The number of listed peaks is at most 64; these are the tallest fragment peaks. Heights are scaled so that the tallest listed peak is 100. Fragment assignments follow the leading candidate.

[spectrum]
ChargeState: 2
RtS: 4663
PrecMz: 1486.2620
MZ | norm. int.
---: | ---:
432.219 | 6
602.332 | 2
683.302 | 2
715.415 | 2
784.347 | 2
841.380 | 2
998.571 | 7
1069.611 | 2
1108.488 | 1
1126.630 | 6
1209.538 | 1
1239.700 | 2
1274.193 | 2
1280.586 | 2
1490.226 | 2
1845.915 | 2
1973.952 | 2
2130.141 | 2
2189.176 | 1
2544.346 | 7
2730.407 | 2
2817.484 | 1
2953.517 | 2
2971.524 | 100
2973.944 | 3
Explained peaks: 432.219 [y4+], 602.332 [y6+], 683.302 [b8+], 715.415 [y7+], 784.347 [b9+], 841.380 [b10+], 998.571 [y10+], 1069.611 [y11+], 1108.488 [b13+], 1126.630 [y12+], 1209.538 [b14+], 1239.700 [y13+], 1280.586 [b15+], 1845.915 [b21+], 1973.952 [b23+], 2544.346 [y28+], 2730.407 [y30+], 2817.484 [y31+], 2971.524 [prec+]
Top hit: GPSGEPGTTGPP(ox)GTAGPQGLLGAP(ox)GILGLP(ox)GSR (70%); else something else (30%)
Observed mass: 2970.509 Da

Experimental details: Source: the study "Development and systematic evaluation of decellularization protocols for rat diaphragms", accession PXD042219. The sample is from Rattus norvegicus. The digest was prepared with trypsin. Spectrometer: impact II.